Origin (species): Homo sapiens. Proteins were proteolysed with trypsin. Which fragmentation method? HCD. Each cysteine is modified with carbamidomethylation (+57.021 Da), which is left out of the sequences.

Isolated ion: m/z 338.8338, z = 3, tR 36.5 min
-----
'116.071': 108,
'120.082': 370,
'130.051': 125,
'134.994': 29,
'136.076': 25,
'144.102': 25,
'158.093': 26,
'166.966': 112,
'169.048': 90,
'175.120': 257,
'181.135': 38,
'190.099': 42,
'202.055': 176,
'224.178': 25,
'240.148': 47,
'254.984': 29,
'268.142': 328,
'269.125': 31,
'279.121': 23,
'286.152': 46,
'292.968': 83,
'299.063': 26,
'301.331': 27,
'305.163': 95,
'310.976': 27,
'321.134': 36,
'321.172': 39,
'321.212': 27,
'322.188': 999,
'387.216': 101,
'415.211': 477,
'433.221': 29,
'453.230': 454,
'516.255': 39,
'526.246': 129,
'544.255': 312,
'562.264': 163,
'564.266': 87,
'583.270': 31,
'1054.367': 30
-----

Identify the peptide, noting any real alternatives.
ERFEMFR
Conf.: 99%
Also possible: none found

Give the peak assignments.
322.188: y2
415.211: b3-H2O
453.230: y3
120.082: imm(F)
268.142: b2-H2O
544.255: b4-H2O
175.120: y1
562.264: b4
305.163: y2-NH3
564.266: y4-H2O
286.152: b2
269.125: b2-NH3
433.221: b3
158.093: y1-NH3